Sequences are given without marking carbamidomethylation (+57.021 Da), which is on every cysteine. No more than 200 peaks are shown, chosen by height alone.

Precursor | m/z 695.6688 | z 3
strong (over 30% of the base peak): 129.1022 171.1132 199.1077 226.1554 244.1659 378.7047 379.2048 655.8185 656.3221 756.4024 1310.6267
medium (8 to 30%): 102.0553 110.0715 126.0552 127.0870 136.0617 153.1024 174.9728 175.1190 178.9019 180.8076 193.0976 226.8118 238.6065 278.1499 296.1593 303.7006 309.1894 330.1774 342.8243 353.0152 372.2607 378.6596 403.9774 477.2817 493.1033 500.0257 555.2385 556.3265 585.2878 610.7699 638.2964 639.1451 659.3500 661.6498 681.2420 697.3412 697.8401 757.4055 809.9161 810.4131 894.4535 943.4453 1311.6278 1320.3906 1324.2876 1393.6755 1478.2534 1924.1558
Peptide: unassigned
Neutral mass: 2083.985 Da

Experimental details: Source organism: Homo sapiens. Sample conditions: material: cultured cells (cell line). Acquired on Q Exactive HF.